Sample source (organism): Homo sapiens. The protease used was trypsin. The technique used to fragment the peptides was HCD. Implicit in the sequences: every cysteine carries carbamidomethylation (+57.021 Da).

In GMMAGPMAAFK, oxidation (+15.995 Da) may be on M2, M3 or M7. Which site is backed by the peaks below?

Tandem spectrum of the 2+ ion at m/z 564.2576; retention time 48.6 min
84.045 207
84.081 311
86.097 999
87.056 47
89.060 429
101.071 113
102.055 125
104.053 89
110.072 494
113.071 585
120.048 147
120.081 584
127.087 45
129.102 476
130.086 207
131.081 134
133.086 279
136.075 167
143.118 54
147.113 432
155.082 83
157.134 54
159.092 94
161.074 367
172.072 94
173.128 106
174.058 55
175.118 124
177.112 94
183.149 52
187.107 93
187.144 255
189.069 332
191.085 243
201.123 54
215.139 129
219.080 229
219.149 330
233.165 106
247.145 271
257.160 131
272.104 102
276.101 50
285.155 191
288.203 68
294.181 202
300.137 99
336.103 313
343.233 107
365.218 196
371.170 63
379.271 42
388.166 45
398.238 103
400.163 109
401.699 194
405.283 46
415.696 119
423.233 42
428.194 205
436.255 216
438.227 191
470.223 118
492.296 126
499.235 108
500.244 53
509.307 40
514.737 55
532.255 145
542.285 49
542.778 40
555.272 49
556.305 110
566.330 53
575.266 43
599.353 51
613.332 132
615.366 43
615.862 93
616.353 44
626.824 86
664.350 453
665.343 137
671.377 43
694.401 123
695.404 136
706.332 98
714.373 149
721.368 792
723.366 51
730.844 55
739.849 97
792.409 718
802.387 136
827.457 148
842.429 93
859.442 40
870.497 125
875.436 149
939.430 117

With the modification on M3 there is a fit to b2 at 189.069, y9(2+) at 470.223 and y9 at 939.430; with it on M2 there is not. The assignment to M3 agrees with y6 at 664.350, y7 at 721.368 and y8 at 792.409, while the assignment to M7 does not. The location is M3: GMM[+15.9949]AGPMAAFK.

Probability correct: 0.99
Assigned peaks:
84.081  imm. K-NH3
104.053  imm. M
120.081  imm. F
129.102  y1-H2O
130.086  y1-NH3
147.113  y1
161.074  a2
189.069  b2
272.104  b3-CH4SO
276.101  int M[+15.9949]AG
294.181  y2
300.137  int PMA
336.103  b3
365.218  y3
400.163  b5-CH4SO
436.255  y4
438.227  y9-CH4SO(2+)
470.223  y9(2+)
532.255  parent-CH4SO(2+)
664.350  y6
721.368  y7
792.409  y8
939.430  y9